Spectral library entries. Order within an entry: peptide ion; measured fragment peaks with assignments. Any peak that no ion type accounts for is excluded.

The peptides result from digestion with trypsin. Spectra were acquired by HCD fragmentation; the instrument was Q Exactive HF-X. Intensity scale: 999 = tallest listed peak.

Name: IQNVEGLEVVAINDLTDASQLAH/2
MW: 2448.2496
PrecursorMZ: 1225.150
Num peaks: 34
156.079 259 y1
214.123 123 internal-NV
227.117 136 y2
242.153 526 b2
340.203 138 y3
343.166 132 internal-NVE
356.196 589 b3
427.273 217 a4
455.267 354 b4
468.264 120 y4
555.296 256 y5
584.312 248 b5
624.307 198 b6-NH3
626.337 319 y6
641.339 175 b6
737.393 209 b7-NH3
741.370 263 y7
754.422 229 b7
842.409 290 y8
866.440 156 b8-NH3
883.463 320 b8
955.495 370 y9
965.509 153 b9-NH3
982.533 318 b9
1070.516 221 y10
1081.610 159 b10
1152.637 156 b11
1184.570 827 y11
1297.653 546 y12
1368.694 999 y13
1467.764 720 y14
1566.838 435 y15
1695.871 298 y16
1865.982 172 y18
P(correct): 0.99

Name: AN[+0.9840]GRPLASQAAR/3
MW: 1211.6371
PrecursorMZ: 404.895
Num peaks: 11
175.122 235 y1
317.197 244 y3
445.258 158 y4
513.801 625 y10++
532.290 304 y5
562.804 158 y11-NH3++
571.316 999 y11++
603.331 138 y6
610.336 150 b6
681.378 149 b7
813.463 160 y8
P(correct): 0.90